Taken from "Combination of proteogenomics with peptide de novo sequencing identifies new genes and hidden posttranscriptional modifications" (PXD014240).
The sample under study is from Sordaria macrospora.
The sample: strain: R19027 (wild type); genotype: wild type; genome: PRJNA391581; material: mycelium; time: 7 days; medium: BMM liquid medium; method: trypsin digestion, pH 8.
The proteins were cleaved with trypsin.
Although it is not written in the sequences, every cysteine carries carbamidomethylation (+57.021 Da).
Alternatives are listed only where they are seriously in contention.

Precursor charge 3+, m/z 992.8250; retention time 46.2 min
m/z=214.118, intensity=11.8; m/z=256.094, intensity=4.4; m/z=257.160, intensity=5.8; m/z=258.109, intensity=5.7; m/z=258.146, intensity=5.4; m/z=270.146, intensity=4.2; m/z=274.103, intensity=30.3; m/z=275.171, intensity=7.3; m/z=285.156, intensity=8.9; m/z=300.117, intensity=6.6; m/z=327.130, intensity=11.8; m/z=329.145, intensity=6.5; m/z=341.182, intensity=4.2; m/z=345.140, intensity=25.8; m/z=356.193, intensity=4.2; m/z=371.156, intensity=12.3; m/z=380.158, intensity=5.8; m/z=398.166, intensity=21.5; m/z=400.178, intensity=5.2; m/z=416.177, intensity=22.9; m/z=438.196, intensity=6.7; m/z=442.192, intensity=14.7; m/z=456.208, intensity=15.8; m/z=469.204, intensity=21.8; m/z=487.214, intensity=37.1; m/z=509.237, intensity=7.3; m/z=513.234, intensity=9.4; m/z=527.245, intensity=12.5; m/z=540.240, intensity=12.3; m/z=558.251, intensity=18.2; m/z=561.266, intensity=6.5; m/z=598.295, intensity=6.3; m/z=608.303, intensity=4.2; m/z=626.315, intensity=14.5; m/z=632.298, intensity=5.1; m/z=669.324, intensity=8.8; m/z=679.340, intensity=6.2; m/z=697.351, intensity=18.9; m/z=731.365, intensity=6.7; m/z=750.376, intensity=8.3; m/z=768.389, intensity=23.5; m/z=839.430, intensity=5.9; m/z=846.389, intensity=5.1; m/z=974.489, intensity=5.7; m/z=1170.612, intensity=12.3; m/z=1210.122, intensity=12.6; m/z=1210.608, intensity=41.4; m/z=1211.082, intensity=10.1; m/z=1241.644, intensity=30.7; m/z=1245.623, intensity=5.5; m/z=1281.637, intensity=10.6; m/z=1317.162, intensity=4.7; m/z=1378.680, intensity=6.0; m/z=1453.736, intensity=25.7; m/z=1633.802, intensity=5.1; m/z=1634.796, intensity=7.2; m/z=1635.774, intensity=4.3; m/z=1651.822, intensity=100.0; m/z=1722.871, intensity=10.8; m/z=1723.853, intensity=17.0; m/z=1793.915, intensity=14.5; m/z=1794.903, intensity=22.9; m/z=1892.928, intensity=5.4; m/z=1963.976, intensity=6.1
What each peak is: 275.17 (y2+); 561.27 (y5+); 632.30 (y6+); 731.37 (y7+); 846.39 (y8+); 974.49 (y9+); 1170.61 (y11+); 1241.64 (y12+); 1453.74 (y14+); 1651.82 (y16+); 1722.87 (y17+); 1793.92 (y18+); 1210.12 (y25++); 1245.62 (y26++); 274.10 (b3+); 345.14 (b4+); 416.18 (b5+); 487.21 (b6+); 558.25 (b7+); 257.16 (y2-H2O+); 258.15 (y2-NH3+); 1633.80 (y16-H2O+); 1634.80 (y16-NH3+); 1378.68 (y30-H2O++); 256.09 (b3-H2O+); 327.13 (b4-H2O+); 398.17 (b5-H2O+); 469.20 (b6-H2O+); 540.24 (b7-H2O+); 214.12 (int AAA); 258.11 (int DAA); 270.15 (int PAT); 285.16 (int VAN); 329.15 (int DAAA); 341.18 (int APAT); 456.21 (int PATAD); 527.25 (int PATADA)
Match: SDAAAAAPATADAVAAPTPDAPVKDVANGDQK
ID confidence: 99%
Modifications: none
Elemental formula: C125H202N36O48
Precursor error: +2.0 ppm
Share of listed intensity explained: 66%
Backbone bonds with an ion: 17 of 31